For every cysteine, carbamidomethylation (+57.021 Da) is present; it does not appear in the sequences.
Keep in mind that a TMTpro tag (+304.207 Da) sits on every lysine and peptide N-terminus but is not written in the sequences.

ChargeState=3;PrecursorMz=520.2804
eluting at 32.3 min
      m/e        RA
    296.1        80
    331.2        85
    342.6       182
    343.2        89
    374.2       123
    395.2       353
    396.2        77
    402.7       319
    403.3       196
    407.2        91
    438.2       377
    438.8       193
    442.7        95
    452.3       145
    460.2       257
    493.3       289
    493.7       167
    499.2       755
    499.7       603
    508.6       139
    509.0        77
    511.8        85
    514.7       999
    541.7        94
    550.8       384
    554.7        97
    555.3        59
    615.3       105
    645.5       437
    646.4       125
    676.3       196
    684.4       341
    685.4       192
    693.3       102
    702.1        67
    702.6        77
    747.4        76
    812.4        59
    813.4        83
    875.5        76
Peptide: GGQEAGAPAQAAAR (low)
Fragment matches:
m/z 342.6: y7++
m/z 407.2: y9++
m/z 438.2: b7++
m/z 442.7: y10++
m/z 514.7: precursor-H2O+++
m/z 676.3: b4
m/z 684.4: y7
m/z 685.4: y7 isotope
m/z 693.3: b13++
m/z 747.4: b5
m/z 812.4: y9
m/z 875.5: b7

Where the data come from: This sample is of Streptomyces formicae origin. Recorded for this sample: material: whole-cell biomass; medium: SFM agar; time: 5 days growth. The proteins had been digested by trypsin. Fragmentation: CID; instrument: Orbitrap Eclipse. Fragment masses are of low resolution, good to about 0.5 m/z.